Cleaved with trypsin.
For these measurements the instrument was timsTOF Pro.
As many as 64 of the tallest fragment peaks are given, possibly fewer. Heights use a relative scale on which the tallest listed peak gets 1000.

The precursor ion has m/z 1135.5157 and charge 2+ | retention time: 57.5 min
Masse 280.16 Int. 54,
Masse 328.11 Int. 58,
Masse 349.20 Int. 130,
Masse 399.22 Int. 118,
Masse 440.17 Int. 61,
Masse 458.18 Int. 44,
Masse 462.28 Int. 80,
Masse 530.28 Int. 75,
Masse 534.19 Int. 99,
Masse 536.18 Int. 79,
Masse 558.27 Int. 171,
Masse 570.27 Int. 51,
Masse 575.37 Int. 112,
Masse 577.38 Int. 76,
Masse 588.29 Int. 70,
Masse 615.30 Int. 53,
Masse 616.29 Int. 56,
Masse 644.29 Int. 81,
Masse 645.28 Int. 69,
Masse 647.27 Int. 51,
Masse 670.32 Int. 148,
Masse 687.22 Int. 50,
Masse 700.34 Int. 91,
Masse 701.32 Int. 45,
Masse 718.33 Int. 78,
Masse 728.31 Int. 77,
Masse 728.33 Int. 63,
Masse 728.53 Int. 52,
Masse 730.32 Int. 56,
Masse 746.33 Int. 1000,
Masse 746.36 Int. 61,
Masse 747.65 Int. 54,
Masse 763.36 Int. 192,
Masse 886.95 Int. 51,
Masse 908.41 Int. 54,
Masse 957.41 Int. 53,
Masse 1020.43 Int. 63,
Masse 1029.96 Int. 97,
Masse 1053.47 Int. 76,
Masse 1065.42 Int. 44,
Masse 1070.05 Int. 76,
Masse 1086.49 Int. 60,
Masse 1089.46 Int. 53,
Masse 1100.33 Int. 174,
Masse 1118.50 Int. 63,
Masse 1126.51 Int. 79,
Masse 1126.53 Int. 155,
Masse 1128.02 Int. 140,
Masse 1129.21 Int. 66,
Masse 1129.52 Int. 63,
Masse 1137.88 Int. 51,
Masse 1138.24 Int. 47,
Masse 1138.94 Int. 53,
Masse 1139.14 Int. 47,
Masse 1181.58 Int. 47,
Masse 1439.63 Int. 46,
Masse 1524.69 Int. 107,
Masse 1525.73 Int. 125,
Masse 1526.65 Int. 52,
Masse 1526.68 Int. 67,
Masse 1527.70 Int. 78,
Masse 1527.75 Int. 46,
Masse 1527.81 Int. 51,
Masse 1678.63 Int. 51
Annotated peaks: y3 = 349.20; y4 = 462.28; a5 = 530.28; b5 = 558.27; y5 = 575.37; b6 = 615.30; b7-H2O = 728.33; b7 = 746.33; y18-H2O^2+ = 1020.43; b10 = 1089.46; prec-H2O^2+ = 1126.53; y10 = 1181.58; y13 = 1524.69; b15-NH3 = 1678.63
Possible sequences:
#1 VLEDTGMPMDDEQYALLTTK | 0.90
PTMs: none; Chemical formula: C97H156N22O36S2; Monoisotopic mass: 2269.0494 Da; Cleavages seen: 7 of 19; Neutral mass: 2269.017 Da; Order taken from the database: V1-T5, P8-D10, D11-A15, T18-K20